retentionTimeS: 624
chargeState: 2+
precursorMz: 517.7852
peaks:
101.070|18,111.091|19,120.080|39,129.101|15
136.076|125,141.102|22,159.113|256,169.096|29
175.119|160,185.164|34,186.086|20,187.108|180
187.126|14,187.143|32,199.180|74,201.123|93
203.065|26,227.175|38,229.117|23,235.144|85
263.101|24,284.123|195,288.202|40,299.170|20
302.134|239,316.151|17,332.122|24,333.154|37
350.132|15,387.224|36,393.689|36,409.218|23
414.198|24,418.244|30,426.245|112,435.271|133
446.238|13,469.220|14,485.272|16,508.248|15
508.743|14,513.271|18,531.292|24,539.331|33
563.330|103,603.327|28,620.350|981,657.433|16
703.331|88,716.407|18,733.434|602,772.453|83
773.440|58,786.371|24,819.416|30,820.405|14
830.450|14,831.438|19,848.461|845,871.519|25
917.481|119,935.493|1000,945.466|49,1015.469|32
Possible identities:
* VSDLGQFIR (99%)
Modified residues: none
Chemical formula: C46H75N13O14
Calculated monoisotopic mass: 1033.5556 Da
Annotation: 101.070 [Imm-Q], 120.080 [Imm-F], 159.113 [a2], 169.096 [b2-H2O], 175.119 [y1], 186.086 [internal GQ], 187.108 [b2], 201.123 [internal DL-CO], 203.065 [internal SD], 229.117 [internal DL], 284.123 [b3-H2O], 288.202 [y2], 299.170 [internal LGQ], 302.134 [b3], 316.151 [internal SDL], 333.154 [internal GQF], 414.198 [internal DLGQ], 418.244 [y3-NH3], 435.271 [y3], 446.238 [internal LGQF], 563.330 [y4], 603.327 [y5-NH3], 620.350 [y5], 716.407 [y6-NH3], 733.434 [y6], 830.450 [y7-H2O], 831.438 [y7-NH3], 848.461 [y7], 917.481 [y8-H2O], 935.493 [y8]

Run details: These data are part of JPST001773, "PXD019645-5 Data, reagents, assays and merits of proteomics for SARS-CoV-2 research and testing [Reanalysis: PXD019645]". Proteins were digested with trypsin. Acquisition was done on Orbitrap Fusion Lumos.